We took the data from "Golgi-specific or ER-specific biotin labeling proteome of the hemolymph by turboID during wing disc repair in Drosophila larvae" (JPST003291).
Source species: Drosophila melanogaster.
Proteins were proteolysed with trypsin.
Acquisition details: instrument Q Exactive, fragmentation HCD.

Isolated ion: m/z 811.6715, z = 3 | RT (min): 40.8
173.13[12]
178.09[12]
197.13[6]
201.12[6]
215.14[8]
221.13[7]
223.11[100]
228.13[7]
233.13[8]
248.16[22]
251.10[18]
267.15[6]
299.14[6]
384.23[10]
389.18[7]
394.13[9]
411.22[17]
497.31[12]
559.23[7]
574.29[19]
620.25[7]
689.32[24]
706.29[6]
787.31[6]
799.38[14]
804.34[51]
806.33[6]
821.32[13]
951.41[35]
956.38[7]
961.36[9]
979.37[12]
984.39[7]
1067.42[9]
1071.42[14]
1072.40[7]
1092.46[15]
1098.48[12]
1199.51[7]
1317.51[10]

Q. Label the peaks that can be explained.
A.
m/z 248.16: y(2) +TK
m/z 411.22: y(3) +Y
m/z 574.29: y(4) +Y
m/z 689.32: y(5) +D
m/z 804.34: y(6) +N[Deamidated]
m/z 951.41: y(7) +F
m/z 1098.48: y(8) +F
m/z 251.10: b(2) +SY
m/z 956.38: b(8)
m/z 1071.42: b(9) +D
m/z 787.31: y(6)-17
m/z 1317.51: b(11)-18
m/z 806.33: b(13)-18(2+)
m/z 223.11: a(2)
m/z 394.13: N[Deamidated]DY internal

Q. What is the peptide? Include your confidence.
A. SYSNYGHFDYTFFN[Deamidated]DYYTK
P(correct): 99%

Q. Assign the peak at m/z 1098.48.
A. m/z 1098.48 is due to y(8), that is, the last 8 residues (FFNDYYTK), charge 1+.

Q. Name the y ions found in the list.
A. y2, y3, y4, y5, y6, y7 and y8.